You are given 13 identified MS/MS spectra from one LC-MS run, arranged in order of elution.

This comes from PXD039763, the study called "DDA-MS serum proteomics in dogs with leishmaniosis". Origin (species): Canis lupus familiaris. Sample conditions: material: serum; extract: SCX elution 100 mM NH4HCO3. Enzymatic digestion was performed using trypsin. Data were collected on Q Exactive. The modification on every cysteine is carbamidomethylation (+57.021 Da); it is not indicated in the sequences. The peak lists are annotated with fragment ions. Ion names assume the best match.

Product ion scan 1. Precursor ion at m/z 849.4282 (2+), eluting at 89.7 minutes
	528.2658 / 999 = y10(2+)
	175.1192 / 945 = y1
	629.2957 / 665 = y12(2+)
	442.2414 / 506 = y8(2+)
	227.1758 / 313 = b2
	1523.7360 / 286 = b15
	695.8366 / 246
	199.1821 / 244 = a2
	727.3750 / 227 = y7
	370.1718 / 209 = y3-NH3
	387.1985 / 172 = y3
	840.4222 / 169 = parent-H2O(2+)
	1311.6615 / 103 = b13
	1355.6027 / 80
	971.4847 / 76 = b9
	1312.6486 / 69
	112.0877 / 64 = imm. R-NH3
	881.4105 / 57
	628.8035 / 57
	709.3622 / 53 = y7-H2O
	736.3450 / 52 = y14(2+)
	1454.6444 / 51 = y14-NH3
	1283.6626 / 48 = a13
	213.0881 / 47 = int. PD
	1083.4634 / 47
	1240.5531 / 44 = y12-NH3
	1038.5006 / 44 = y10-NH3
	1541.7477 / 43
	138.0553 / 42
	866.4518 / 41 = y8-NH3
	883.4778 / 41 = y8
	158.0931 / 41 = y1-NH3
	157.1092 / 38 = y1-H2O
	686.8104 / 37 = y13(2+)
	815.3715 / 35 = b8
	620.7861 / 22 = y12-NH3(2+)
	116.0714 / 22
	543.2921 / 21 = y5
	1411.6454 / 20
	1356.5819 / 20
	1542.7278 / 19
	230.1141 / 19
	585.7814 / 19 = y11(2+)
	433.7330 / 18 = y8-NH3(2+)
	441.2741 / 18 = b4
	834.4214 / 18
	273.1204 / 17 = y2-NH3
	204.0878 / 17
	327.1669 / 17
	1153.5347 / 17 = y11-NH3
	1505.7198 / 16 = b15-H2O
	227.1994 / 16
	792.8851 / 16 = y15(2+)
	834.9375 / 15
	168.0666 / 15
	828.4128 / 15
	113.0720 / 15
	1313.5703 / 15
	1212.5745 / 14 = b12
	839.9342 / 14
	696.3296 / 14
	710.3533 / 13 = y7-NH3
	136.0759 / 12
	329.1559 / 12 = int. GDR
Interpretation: LLVDSDGDRPSGVPDR (confidence 0.99)
Modifications: none
Explained intensity: 86%
Backbone bonds with an ion: 12 of 15
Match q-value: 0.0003
Order not fixed by the main ion series: G7-D8, P10-S11, P14-D15

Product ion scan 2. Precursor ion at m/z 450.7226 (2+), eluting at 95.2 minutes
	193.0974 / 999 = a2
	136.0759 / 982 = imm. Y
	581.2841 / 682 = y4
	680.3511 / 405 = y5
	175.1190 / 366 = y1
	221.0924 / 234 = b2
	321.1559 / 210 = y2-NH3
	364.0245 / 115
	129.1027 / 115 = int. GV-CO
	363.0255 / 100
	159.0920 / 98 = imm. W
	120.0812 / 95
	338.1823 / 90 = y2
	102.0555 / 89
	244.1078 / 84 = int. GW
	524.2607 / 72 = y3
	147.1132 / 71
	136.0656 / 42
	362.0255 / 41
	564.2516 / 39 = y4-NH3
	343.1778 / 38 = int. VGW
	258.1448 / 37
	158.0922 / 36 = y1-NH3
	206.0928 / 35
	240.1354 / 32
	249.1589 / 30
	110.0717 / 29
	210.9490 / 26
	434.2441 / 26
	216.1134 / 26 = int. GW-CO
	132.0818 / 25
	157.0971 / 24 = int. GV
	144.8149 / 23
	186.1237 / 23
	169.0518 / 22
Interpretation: YGVGWYR (confidence 0.99)
Modifications: none
Explained intensity: 84%
Backbone bonds with an ion: 5 of 6
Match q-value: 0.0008
Order not fixed by the main ion series: Y1-G2

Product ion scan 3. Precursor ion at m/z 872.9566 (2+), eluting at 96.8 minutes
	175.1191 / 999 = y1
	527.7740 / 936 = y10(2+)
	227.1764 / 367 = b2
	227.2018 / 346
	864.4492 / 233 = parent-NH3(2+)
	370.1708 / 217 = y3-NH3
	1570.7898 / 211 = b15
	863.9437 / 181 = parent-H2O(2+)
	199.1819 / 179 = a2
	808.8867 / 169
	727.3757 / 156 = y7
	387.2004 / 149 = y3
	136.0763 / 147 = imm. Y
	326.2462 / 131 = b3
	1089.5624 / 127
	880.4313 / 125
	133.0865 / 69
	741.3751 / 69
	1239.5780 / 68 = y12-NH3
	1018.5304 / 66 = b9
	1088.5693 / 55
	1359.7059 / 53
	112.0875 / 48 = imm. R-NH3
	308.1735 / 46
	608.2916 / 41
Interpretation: LLVYSDGNRPSGVPDR (confidence 0.90)
Modifications: none
Explained intensity: 79%
Backbone bonds with an ion: 6 of 15
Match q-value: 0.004
Order not fixed by the main ion series: Y4-D6, G7-R9, P10-V13, P14-D15

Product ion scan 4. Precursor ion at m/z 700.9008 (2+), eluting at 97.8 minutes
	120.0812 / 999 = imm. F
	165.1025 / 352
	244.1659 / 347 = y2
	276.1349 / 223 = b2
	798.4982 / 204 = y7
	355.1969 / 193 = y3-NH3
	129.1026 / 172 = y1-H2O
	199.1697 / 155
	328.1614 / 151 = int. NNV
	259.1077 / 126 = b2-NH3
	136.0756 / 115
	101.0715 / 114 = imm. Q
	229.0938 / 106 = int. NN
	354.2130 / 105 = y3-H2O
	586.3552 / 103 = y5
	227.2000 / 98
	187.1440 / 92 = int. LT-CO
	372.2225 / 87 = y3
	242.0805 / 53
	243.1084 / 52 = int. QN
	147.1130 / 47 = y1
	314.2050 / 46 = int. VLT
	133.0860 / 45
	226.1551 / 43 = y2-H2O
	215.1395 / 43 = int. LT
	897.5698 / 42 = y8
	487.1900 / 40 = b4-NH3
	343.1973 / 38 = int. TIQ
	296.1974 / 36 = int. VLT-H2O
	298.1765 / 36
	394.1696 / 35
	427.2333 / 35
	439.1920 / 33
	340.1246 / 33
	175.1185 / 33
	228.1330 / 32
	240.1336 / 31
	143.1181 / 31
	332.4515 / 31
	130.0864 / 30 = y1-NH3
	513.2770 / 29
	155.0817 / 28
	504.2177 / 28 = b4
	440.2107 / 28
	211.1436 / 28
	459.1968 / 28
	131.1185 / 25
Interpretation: FQNNVVLTIQPK (confidence 0.99)
Modifications: none
Explained intensity: 73%
Backbone bonds with an ion: 7 of 11
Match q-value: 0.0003
Order not fixed by the main ion series: F1-Q2, V6-L7, T8-I9

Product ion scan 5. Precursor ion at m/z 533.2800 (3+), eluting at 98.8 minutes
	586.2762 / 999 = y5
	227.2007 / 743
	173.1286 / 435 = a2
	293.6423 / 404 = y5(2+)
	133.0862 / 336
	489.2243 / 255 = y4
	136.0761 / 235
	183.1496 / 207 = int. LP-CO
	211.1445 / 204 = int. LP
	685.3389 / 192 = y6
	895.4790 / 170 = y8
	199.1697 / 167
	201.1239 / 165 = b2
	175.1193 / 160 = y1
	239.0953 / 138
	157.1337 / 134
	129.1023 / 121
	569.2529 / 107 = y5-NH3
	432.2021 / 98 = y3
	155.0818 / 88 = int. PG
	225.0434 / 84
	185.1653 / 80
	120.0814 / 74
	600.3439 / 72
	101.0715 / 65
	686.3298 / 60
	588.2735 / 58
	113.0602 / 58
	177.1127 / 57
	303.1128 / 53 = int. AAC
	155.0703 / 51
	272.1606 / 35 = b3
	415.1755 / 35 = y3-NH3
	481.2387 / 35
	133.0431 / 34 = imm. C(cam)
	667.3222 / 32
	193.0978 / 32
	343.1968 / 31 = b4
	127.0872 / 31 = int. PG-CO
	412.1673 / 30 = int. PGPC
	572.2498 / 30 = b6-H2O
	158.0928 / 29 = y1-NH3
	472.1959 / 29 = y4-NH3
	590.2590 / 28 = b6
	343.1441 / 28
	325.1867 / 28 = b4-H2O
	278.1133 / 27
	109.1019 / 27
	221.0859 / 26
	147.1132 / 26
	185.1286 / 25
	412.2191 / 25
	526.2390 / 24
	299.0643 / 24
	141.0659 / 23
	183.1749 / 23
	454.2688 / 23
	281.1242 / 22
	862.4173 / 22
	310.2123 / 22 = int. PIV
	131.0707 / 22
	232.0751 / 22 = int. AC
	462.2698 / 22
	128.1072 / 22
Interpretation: TVAACSLPIVPGPCR (confidence 0.99)
Modifications: only the fixed ones
Explained intensity: 56%
Backbone bonds with an ion: 10 of 14
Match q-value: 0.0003
Order not fixed by the main ion series: T1-V2, C5-S6, P8-I9, P13-C14

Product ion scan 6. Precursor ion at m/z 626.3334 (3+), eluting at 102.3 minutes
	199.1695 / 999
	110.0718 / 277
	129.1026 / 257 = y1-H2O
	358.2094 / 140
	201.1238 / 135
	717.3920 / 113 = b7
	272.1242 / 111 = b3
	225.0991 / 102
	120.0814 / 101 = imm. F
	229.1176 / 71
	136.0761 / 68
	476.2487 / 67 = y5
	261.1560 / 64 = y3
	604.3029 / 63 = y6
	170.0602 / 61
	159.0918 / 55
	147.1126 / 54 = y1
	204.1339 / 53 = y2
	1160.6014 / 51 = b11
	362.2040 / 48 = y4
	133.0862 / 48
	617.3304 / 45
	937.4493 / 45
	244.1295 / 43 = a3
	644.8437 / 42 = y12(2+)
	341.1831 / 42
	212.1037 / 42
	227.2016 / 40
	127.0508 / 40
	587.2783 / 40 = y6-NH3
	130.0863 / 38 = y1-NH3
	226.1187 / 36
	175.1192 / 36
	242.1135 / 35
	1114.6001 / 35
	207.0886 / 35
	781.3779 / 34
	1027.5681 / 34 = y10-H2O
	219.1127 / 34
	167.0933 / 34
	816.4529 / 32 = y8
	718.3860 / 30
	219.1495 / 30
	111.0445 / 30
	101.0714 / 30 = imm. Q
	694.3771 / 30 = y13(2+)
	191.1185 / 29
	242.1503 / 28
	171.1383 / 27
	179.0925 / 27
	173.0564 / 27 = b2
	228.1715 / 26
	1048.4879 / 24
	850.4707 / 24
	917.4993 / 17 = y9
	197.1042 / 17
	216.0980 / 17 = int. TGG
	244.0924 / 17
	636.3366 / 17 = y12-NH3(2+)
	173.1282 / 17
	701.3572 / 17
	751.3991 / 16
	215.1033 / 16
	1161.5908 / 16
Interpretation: GDVAFVKDQTVLQNTGGK (confidence 0.99)
Modifications: none
Explained intensity: 32%
Backbone bonds with an ion: 14 of 17
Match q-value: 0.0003
Order not fixed by the main ion series: G1-D2, A4-F5, D8-Q9

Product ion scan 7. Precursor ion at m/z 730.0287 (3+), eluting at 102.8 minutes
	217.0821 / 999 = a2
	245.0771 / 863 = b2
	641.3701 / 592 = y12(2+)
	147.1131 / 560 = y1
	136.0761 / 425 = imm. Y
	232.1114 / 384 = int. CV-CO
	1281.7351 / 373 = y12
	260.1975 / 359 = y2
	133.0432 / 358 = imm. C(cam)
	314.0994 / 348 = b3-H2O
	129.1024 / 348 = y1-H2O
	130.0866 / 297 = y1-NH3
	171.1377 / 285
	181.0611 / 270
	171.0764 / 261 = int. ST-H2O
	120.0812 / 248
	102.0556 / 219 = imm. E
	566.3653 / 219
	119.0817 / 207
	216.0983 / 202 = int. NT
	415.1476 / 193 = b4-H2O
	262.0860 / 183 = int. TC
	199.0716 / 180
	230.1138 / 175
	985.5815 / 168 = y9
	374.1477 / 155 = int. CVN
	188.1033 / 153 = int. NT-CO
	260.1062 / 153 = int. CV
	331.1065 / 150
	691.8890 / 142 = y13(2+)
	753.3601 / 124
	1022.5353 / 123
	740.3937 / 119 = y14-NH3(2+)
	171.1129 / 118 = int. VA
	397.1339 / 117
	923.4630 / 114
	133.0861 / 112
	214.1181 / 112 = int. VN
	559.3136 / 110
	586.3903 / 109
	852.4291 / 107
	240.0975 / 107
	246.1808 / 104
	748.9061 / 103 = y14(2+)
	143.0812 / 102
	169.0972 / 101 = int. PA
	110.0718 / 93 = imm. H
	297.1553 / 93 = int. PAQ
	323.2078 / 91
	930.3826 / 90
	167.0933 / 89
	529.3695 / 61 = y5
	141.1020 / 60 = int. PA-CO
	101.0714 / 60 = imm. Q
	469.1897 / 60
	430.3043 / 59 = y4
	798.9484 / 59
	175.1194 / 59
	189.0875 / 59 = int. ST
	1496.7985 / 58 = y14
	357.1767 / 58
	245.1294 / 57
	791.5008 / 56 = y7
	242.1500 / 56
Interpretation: DESTCVNTPAQGHYVVAVIK (confidence 0.99)
Modifications: only the fixed ones
Explained intensity: 71%
Backbone bonds with an ion: 10 of 19
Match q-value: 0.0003
Order not fixed by the main ion series: D1-E2, S3-V6, P9-Q11, G12-H13, Y14-V15, A17-V18

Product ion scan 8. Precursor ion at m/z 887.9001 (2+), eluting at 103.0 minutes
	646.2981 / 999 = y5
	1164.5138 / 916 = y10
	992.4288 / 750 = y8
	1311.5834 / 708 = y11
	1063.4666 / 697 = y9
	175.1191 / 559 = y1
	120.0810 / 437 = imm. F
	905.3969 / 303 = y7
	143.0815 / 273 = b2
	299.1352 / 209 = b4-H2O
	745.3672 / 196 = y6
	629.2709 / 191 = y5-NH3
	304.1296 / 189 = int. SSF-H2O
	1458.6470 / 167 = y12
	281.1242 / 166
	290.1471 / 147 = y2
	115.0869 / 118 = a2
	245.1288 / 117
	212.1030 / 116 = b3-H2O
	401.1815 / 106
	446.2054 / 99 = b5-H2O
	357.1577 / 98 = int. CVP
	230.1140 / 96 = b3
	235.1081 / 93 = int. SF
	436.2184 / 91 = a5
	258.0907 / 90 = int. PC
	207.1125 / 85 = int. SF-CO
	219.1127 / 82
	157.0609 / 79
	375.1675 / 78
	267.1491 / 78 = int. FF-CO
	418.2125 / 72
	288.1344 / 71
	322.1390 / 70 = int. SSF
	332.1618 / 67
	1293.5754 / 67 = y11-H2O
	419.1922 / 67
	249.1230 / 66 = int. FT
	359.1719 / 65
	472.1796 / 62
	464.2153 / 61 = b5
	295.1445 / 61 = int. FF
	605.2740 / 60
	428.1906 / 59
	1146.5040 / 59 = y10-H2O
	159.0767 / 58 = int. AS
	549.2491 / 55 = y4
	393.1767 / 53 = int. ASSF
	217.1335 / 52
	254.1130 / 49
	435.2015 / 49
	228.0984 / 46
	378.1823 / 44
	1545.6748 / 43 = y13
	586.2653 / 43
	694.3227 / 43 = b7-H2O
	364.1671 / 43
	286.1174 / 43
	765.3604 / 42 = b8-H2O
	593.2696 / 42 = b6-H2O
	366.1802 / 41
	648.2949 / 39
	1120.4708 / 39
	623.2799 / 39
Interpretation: AASSFFTASCVPCVDR (confidence 0.99)
Modifications: only the fixed ones
Explained intensity: 83%
Backbone bonds with an ion: 13 of 15
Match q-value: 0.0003
Order not fixed by the main ion series: C13-V14

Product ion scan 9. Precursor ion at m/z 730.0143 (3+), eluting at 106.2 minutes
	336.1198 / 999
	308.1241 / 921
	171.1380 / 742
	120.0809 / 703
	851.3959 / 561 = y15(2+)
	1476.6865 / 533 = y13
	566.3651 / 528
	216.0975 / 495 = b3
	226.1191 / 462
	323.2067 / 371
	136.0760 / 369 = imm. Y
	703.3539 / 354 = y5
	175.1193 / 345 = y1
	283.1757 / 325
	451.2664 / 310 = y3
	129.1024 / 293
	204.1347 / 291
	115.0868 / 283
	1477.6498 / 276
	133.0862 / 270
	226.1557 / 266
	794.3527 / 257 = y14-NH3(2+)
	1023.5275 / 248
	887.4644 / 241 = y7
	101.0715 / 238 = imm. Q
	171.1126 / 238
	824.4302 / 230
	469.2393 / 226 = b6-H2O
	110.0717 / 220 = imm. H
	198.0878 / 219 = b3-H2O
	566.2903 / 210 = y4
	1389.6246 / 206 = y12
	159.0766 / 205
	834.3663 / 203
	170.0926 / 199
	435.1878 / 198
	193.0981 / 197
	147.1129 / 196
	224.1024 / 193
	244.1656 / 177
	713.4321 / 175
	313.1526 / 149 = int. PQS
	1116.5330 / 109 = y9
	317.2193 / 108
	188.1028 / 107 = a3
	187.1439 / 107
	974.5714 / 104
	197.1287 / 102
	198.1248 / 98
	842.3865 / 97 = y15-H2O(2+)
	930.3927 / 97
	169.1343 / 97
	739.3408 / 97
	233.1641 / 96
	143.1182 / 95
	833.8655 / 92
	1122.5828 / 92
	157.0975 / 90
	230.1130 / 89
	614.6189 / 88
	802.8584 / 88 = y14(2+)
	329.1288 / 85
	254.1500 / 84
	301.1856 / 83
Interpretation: GGTLGTPQSGSENDALHDYLR (confidence 0.99)
Modifications: none
Explained intensity: 33%
Backbone bonds with an ion: 11 of 20
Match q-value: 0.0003
Order not fixed by the main ion series: G1-T3, L4-T6, G10-E12, N13-D14, A15-L16, Y19-L20

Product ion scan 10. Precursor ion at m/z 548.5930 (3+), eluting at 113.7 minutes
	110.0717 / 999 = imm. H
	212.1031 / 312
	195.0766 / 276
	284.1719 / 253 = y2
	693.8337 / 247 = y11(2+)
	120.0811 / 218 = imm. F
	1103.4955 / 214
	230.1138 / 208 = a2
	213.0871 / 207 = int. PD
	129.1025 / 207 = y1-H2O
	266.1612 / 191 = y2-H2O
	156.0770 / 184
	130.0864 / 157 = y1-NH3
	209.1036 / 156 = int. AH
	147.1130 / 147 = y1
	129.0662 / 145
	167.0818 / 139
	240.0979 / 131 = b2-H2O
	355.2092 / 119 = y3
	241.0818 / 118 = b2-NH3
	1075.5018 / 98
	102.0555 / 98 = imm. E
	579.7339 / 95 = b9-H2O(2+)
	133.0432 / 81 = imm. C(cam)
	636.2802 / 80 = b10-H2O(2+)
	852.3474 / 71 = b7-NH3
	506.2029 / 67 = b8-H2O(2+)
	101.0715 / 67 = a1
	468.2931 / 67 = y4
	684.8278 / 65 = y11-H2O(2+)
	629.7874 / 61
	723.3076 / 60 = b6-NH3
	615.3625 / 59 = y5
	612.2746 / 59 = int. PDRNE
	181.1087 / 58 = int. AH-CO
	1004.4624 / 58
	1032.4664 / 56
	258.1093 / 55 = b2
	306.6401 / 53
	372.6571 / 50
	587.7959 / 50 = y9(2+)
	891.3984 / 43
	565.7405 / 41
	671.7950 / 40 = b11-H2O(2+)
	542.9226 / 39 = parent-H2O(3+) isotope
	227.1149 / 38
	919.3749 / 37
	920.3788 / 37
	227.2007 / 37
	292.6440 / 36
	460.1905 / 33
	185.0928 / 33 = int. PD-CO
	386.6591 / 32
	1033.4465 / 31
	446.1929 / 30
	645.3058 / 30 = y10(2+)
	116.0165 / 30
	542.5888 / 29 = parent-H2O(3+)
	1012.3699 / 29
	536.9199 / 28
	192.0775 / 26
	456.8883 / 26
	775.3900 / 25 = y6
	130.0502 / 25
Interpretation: QEPDRNECFLAHK (confidence 0.99)
Modifications: only the fixed ones
Explained intensity: 68%
Backbone bonds with an ion: 9 of 12
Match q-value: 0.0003
Order not fixed by the main ion series: Q1-E2, R5-E7

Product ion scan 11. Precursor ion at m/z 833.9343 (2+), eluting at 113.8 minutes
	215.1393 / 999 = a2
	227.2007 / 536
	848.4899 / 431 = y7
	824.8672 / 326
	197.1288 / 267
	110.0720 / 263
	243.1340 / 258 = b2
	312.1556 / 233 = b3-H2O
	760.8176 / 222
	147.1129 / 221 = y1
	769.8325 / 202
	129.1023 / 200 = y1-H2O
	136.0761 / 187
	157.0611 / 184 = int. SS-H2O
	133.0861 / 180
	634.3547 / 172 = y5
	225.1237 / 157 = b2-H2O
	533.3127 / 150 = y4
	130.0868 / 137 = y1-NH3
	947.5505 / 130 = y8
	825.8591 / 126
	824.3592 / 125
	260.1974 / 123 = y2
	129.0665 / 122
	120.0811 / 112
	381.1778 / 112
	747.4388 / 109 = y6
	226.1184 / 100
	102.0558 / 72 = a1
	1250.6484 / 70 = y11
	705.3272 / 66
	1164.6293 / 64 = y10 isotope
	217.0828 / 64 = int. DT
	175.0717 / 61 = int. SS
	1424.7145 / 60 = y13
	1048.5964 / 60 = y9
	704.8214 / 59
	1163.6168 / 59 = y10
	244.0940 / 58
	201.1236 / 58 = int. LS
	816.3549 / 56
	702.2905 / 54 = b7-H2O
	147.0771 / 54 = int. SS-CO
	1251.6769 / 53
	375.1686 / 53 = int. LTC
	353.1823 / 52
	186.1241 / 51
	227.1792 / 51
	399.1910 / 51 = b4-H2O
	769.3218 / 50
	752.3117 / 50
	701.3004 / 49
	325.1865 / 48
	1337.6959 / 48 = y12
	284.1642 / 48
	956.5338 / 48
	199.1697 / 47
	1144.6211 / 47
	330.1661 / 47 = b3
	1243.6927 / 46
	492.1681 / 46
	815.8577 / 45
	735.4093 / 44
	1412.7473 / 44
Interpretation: ELSSSDTVTLTCLIK (confidence 0.99)
Modifications: only the fixed ones
Explained intensity: 53%
Backbone bonds with an ion: 12 of 14
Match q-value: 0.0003
Order not fixed by the main ion series: E1-L2, C12-L13

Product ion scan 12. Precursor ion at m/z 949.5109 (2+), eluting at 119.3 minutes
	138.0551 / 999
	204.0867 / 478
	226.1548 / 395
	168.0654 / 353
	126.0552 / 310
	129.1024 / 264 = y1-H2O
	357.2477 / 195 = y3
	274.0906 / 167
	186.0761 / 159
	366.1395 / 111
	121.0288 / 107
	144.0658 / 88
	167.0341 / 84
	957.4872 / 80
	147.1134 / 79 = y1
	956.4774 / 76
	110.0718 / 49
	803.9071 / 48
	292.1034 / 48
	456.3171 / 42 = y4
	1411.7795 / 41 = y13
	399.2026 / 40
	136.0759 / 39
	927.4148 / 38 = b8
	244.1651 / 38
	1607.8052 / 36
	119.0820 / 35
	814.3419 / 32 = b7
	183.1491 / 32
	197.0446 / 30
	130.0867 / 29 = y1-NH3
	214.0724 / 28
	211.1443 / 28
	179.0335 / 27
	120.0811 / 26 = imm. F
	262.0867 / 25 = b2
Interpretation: TCPKPDDIPFATVVPLK (confidence 0.90)
Modifications: only the fixed ones
Explained intensity: 17%
Backbone bonds with an ion: 7 of 16
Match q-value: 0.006
Order not fixed by the main ion series: T1-C2, P3-K4, P5-D7, P9-V13, P15-L16

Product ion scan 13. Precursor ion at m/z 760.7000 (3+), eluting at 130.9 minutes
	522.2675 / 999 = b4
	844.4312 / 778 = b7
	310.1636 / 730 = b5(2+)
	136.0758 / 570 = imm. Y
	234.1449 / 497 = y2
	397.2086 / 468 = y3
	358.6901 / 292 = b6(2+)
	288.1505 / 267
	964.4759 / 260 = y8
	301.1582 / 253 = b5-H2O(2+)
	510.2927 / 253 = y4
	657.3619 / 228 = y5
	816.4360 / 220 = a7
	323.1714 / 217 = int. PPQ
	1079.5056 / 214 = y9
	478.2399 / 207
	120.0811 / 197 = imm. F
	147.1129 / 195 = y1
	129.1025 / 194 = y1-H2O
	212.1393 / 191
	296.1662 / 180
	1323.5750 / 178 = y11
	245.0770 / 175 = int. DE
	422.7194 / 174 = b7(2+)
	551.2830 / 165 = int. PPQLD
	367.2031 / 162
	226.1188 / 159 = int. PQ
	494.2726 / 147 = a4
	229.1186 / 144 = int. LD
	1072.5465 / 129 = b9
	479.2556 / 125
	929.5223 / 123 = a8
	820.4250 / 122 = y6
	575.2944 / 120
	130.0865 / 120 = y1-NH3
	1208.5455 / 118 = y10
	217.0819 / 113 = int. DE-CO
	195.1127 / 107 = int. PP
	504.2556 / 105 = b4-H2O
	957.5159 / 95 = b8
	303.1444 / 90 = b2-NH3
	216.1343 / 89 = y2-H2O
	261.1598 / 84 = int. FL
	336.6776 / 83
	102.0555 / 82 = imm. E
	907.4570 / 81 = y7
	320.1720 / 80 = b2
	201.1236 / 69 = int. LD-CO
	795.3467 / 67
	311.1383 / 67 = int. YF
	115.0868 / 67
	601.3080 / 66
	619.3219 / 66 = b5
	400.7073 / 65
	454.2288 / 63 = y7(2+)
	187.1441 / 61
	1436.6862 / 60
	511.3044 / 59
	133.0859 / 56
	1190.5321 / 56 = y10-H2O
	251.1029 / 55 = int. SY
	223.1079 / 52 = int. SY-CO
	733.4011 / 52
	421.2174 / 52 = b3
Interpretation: YRTTPPQLDEDGSYFLYSK (confidence 0.99)
Modifications: none
Explained intensity: 84%
Backbone bonds with an ion: 17 of 18
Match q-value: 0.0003
Order not fixed by the main ion series: Y1-R2